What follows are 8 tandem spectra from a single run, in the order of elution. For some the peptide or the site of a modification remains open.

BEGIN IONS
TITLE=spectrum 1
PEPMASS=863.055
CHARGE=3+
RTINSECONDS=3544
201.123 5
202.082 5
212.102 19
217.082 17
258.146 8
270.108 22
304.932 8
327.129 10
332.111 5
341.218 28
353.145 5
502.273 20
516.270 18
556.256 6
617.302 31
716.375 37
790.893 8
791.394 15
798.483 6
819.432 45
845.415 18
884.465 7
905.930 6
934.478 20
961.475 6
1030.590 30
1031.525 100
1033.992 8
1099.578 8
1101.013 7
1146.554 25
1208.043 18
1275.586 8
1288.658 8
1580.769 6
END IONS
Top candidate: GPGDTSNFDDYEEEPLRISSTEK picked at isotope +1 (prob. 0.90)
Intensity explained: 22%
Bond coverage: 6 of 22
From protein: cAMP-dependent protein kinase (DPMN_091467, A0A9D4R011)
Taxon: Dreissena polymorpha
Peak assignments: 1030.590 [y9] | 1288.658 [y11] | 1580.769 [y13] | 790.893 [y13^2] | 905.930 [y15^2] | 212.102 [b3] | 327.129 [b4] | 258.146 [y2-H2O] | 1208.043 [y21-NH3^2] | 791.394 [y13^2 isotope]

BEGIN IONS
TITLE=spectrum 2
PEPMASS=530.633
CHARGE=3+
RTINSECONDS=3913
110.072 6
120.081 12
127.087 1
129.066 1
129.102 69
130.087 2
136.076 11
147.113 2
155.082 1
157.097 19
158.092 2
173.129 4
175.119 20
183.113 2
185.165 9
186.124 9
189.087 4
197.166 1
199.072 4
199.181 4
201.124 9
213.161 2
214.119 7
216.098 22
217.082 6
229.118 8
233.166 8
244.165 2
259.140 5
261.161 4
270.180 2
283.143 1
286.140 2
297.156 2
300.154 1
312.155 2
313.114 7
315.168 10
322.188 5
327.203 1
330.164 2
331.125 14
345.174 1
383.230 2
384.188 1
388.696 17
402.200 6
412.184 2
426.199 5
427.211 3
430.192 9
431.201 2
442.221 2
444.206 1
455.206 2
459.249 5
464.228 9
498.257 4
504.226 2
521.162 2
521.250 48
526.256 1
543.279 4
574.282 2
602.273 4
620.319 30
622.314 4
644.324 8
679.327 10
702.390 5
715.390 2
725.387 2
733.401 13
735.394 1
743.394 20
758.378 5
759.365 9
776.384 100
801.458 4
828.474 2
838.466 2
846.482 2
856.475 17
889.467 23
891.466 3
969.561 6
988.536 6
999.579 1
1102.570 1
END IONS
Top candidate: KTDIGEVLLVGGMTR picked at isotope +1 (prob. 0.98)
Intensity explained: 29%
Bond coverage: 8 of 14
From protein: Uncharacterized protein (DPMN_167084, A0A9D4EY43)
Taxon: Dreissena polymorpha
Peak assignments: 175.119 [y1] | 464.228 [y4] | 521.250 [y5] | 620.319 [y6] | 733.401 [y7] | 846.482 [y8] | 345.174 [b3] | 644.324 [b6] | 743.394 [b7] | 856.475 [b8] | 969.561 [b9] | 158.092 [y1-NH3] | 259.140 [y2-NH3] | 504.226 [y5-NH3] | 715.390 [y7-H2O] | 828.474 [y8-H2O] | 498.257 [b5-NH3] | 725.387 [b7-H2O] | 838.466 [b8-H2O] | 214.119 [int. VGG] | 270.180 [int. LVG] | 286.140 [int. DIG] | 300.154 [int. IGE] | 312.155 [int. TDI-H2O] | 327.203 [int. LVGG] | 330.164 [int. TDI]

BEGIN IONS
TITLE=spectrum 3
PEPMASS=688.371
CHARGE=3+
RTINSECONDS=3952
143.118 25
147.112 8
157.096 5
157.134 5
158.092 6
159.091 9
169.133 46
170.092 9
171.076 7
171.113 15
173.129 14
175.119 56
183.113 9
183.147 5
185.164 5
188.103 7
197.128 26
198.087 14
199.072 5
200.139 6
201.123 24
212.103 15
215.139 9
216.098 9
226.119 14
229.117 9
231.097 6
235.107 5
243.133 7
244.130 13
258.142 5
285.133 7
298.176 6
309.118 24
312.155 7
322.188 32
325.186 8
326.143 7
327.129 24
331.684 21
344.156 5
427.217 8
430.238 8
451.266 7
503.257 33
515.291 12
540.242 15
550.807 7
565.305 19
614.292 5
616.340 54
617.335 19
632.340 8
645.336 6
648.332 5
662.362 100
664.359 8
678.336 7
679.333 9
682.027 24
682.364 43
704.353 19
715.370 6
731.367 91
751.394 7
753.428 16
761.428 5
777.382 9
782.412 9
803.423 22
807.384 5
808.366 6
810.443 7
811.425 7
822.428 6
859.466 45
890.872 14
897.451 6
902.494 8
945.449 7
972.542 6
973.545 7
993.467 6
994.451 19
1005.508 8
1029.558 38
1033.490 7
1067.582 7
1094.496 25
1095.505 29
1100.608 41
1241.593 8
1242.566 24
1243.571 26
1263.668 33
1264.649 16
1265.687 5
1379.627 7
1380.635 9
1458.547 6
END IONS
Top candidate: QSQVDKLYAGLKDLAQER picked at isotope +1 (prob. 0.99)
Intensity explained: 40%
Bond coverage: 12 of 17
Peak assignments: 175.119 [y1] | 503.257 [y4] | 616.340 [y5] | 731.367 [y6] | 859.466 [y7] | 430.238 [y7^2] | 972.542 [y8] | 1029.558 [y9] | 515.291 [y9^2] | 1100.608 [y10] | 550.807 [y10^2] | 1263.668 [y11] | 632.340 [y11^2] | 810.443 [y14^2] | 216.098 [b2] | 344.156 [b3] | 158.092 [y1-NH3] | 198.087 [b2-H2O] | 199.072 [b2-NH3] | 326.143 [b3-H2O] | 327.129 [b3-NH3] | 540.242 [b5-H2O] | 782.412 [b7-NH3] | 715.370 [b13-NH3^2] | 188.103 [a2] | 682.027 [parent-H2O^3] | 682.364 [parent-NH3^3] | 973.545 [y8 isotope]

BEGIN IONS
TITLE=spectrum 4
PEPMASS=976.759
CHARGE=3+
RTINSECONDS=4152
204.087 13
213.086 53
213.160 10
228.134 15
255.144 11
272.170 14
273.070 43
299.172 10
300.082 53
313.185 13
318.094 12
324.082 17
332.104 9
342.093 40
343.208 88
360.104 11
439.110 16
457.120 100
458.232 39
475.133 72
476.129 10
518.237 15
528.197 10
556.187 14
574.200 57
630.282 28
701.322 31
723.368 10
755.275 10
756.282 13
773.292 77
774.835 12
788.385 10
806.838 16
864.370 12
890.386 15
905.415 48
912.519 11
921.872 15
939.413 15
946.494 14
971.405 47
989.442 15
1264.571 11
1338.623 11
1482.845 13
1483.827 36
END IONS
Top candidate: C[+57.0215]DEDVAALVIDN[+0.9840]GSGM[+15.9949]C[+57.0215]KAGFAGDDAPR (prob. 0.80); else C[+57.0215]DEDVAALVIDNGSGM[+15.9949]C[+57.0215]KAGFAGDDAPR picked at isotope +1 (prob. 0.05)
The extra dalton could be deamidation or an isotope peak.
From protein: Cytoplasmic actin (DPMN_085242, O76784)
Taxon: Dreissena polymorpha
Peak assignments for the leading candidate: 272.170 [y2] | 343.208 [y3] | 458.232 [y4] | 630.282 [y6] | 701.322 [y7] | 905.415 [y9] | 1264.571 [y12] | 806.838 [y16^2] | 864.370 [y17^2] | 921.872 [y18^2] | 255.144 [y2-NH3] | 342.093 [int. DED-H2O] | 360.104 [int. DED]

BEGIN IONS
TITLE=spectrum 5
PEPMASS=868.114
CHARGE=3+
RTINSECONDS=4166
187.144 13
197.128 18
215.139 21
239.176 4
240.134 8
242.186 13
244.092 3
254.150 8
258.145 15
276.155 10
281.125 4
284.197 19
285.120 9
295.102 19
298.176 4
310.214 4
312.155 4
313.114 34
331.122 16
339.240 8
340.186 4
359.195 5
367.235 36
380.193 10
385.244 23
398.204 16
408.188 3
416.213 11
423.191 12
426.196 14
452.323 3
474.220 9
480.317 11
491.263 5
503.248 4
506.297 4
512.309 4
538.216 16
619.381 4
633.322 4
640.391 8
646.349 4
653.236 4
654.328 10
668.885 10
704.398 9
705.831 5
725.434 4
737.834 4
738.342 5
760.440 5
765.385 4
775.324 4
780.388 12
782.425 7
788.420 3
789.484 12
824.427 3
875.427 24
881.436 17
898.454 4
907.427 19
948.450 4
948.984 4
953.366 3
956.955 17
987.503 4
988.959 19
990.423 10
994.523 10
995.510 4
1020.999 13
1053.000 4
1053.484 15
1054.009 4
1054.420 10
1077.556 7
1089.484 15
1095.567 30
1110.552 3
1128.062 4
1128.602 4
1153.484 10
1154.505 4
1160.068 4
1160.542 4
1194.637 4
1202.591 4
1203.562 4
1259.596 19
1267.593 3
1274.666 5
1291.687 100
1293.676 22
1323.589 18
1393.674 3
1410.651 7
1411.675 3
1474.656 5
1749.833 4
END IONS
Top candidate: unknown

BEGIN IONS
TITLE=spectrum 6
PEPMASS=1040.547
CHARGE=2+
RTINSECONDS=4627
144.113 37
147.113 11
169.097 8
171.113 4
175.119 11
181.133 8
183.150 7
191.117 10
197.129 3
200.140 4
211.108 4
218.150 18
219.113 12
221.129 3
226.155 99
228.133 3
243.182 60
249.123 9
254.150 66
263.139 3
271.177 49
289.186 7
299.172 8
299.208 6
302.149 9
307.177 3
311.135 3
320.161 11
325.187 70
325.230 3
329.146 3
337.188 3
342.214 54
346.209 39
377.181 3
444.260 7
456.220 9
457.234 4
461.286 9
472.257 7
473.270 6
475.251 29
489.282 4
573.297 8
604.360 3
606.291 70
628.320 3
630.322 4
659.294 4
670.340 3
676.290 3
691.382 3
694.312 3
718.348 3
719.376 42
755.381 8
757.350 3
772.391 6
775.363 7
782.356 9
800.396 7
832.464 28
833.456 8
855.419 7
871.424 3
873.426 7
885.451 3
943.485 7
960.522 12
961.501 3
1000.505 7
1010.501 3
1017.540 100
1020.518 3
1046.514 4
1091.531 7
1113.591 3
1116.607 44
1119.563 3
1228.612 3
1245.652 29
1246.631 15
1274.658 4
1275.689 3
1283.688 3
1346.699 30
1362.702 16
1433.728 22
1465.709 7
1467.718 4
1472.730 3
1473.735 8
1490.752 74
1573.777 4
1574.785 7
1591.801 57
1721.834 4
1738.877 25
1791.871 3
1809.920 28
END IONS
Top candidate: K[+43.0058]VAFTGSTEVGQLIMEGAAK (prob. 0.90)
Intensity explained: 76%
Bond coverage: 18 of 19
From protein: Omega-crystallin (DPMN_143512, A0A9D4GGH5)
Taxon: Dreissena polymorpha
Peak assignments: 147.113 [y1] | 218.150 [y2] | 289.186 [y3] | 346.209 [y4] | 475.251 [y5] | 606.291 [y6] | 719.376 [y7] | 832.464 [y8] | 960.522 [y9] | 1017.540 [y10] | 1116.607 [y11] | 1245.652 [y12] | 1346.699 [y13] | 1433.728 [y14] | 1490.752 [y15] | 1591.801 [y16] | 1738.877 [y17] | 1809.920 [y18] | 271.177 [b2] | 342.214 [b3] | 489.282 [b4] | 200.140 [y2-H2O] | 943.485 [y9-NH3] | 1000.505 [y10-NH3] | 1472.730 [y15-H2O] | 1473.735 [y15-NH3] | 1573.777 [y16-H2O] | 1574.785 [y16-NH3] | 1721.834 [y17-NH3] | 254.150 [b2-NH3] | 325.187 [b3-NH3] | 472.257 [b4-NH3] | 630.322 [b6-NH3] | 1046.514 [b10-NH3] | 144.113 [a1] | 243.182 [a2] | 461.286 [a4] | 171.113 [int. VA] | 191.117 [int. AF-CO] | 219.113 [int. AF] | 221.129 [int. FT-CO] | 249.123 [int. FT] | 299.172 [int. GQL] | 302.149 [int. AFT-H2O] | 320.161 [int. AFT] | 329.146 [int. EGAA] | 377.181 [int. AFTG]

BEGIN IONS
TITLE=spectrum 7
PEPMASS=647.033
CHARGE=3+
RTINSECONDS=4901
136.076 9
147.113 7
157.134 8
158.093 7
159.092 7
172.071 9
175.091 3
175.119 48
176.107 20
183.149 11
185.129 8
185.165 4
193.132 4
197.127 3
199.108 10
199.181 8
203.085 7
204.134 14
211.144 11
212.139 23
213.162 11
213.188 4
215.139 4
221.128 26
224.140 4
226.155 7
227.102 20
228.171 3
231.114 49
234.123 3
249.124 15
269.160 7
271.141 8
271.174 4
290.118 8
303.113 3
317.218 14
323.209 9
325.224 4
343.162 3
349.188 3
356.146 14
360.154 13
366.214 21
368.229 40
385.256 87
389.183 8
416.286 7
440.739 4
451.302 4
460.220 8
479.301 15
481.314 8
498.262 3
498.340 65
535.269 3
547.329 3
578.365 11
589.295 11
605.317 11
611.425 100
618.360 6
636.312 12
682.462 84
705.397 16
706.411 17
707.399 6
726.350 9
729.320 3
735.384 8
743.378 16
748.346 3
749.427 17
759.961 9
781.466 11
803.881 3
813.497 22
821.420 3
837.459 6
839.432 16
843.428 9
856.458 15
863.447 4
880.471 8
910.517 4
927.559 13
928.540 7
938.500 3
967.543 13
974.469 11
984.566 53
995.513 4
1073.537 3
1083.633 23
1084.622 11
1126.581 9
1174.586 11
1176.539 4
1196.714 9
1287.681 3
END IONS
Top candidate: FTEPPK[+43.0058]LVGNMALLPLR (prob. 0.90)
Intensity explained: 68%
Bond coverage: 11 of 16
From protein: Actin-related protein 2/3 complex subunit 3 (DPMN_010265, A0A9D4MYH8)
Taxon: Dreissena polymorpha
Peak assignments: 175.119 [y1] | 385.256 [y3] | 193.132 [y3^2] | 498.340 [y4] | 611.425 [y5] | 682.462 [y6] | 813.497 [y7] | 984.566 [y9] | 1083.633 [y10] | 1196.714 [y11] | 781.466 [y14^2] | 249.124 [b2] | 743.378 [b6] | 856.458 [b7] | 1126.581 [b10] | 158.093 [y1-NH3] | 271.174 [y2-NH3] | 368.229 [y3-NH3] | 481.314 [y4-NH3] | 910.517 [y8-NH3] | 967.543 [y9-NH3] | 231.114 [b2-H2O] | 360.154 [b3-H2O] | 726.350 [b6-NH3] | 839.432 [b7-NH3] | 938.500 [b8-NH3] | 995.513 [b9-NH3] | 498.262 [b9-NH3^2] | 221.128 [a2] | 157.134 [int. AL-CO] | 172.071 [int. GN] | 175.091 [int. MA-CO] | 183.149 [int. LP-CO] | 185.129 [int. AL] | 185.165 [int. LV-CO] | 199.108 [int. EP-CO] | 203.085 [int. MA] | 211.144 [int. LP] | 213.162 [int. LV] | 227.102 [int. EP] | 269.160 [int. PK[+43.0058]] | 271.141 [int. VGN] | 303.113 [int. GNM] | 366.214 [int. PPK[+43.0058]] | 479.301 [int. PPK[+43.0058]L] | 578.365 [int. PPK[+43.0058]LV]

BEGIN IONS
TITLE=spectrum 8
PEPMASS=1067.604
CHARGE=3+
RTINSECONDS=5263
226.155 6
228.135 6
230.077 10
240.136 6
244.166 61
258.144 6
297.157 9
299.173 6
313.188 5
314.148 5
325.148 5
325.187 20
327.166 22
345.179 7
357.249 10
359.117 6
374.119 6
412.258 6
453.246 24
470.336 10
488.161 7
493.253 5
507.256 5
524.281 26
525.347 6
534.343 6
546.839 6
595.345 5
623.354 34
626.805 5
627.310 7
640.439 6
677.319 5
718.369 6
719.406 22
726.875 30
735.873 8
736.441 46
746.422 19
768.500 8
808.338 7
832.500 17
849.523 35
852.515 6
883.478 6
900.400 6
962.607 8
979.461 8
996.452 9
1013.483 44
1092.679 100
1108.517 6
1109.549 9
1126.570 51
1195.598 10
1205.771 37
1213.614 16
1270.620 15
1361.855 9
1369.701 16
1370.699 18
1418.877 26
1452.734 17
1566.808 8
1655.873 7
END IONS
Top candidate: NDEELNK[+57.0215]LLSGVTIAQGGVLPNIQAVLLPK (prob. 0.70)
Peak assignments: 244.166 [y2] | 357.249 [y3] | 470.336 [y4] | 640.439 [y6] | 768.500 [y7] | 1092.679 [y10] | 546.839 [y10^2] | 1205.771 [y11] | 1361.855 [y13] | 1418.877 [y14] | 230.077 [b2] | 359.117 [b3] | 488.161 [b4] | 900.400 [b7] | 1013.483 [b8] | 507.256 [b8^2] | 1126.570 [b9] | 1213.614 [b10] | 1270.620 [b11] | 1369.701 [b12] | 735.873 [b13^2] | 226.155 [y2-H2O] | 996.452 [b8-NH3] | 1109.549 [b9-NH3] | 1195.598 [b10-H2O] | 626.805 [b11-H2O^2] | 627.310 [b11-NH3^2] | 1452.734 [b13-H2O] | 726.875 [b13-H2O^2] | 1566.808 [b14-NH3] | 228.135 [int. LN] | 240.136 [int. LSG-H2O] | 258.144 [int. LSG] | 299.173 [int. QAV] | 313.188 [int. IAQ] | 314.148 [int. AQGG] | 325.187 [int. LPN] | 345.179 [int. SGVT] | 374.119 [int. DEE] | 412.258 [int. IQAV] | 453.246 [int. PNIQ] | 524.281 [int. PNIQA] | 623.354 [int. PNIQAV] | 1370.699 [b12 isotope]

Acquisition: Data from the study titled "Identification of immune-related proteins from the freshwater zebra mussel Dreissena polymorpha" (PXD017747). Sample species: Dreissena polymorpha. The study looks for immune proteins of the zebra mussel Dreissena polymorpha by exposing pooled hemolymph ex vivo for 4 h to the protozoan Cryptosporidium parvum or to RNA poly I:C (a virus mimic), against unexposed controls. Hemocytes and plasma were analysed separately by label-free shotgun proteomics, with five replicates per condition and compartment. Proteins were subjected to digestion with trypsin. Instrument for these spectra: Q Exactive HF.